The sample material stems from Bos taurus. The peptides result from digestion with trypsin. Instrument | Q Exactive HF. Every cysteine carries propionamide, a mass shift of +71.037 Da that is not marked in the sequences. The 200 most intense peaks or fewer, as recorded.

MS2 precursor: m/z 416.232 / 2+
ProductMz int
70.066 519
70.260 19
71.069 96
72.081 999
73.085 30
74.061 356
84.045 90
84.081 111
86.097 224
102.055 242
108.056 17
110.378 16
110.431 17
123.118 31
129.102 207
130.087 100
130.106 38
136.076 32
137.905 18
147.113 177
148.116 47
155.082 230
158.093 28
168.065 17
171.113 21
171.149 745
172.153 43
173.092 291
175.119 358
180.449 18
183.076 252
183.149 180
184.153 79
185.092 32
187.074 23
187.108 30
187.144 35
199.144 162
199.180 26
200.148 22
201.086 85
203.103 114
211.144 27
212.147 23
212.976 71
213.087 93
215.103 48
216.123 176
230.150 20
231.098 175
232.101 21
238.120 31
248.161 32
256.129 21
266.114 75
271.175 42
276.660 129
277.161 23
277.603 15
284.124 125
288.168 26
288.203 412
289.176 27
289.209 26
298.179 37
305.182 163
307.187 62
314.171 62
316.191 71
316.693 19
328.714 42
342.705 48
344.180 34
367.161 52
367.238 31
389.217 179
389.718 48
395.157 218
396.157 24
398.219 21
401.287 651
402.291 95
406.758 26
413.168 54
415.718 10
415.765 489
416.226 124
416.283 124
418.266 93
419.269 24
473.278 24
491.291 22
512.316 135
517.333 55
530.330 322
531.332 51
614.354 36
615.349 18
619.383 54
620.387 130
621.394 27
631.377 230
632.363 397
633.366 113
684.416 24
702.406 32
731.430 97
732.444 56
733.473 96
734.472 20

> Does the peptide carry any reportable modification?
No modification to report.

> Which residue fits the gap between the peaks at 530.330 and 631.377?
With a residue mass of 101.048, threonine (T) matches the gap of 101.047.

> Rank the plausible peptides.
EATELLR
Estimated confidence: 99%

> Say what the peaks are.
401.29 y3, 288.20 y2, 175.12 y1, 74.06 T immonium, 530.33 y4, 173.09 a2, 183.08 b2-H2O, 102.06 a1, 631.38 y5, 86.10 L/I immonium, 512.32 y4-H2O, 284.12 b3-H2O, 402.29 y3 isotope, 84.05 E-H2O immonium, 201.09 b2, 316.19 y5++, 307.19 y5-H2O++, 413.17 b4-H2O, 531.33 y4 isotope, 342.71 y6-H2O++, 271.18 y2-NH3, 614.35 y5-NH3, 344.18 int(TEL), 158.09 y1-NH3, 289.21 y2 isotope, 316.69 y5++ isotope

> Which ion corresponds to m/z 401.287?
What appears at m/z 401.287 is y3, namely the last 3 residues (LLR), charge 1+.

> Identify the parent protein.
Delta-1-pyrroline-5-carboxylate dehydrogenase, mitochondrial (ALDH4A1, A7YWE4), residues 492 to 498.

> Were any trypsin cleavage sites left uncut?
No, none.

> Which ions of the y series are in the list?
y1, y2, y3, y4 and y5.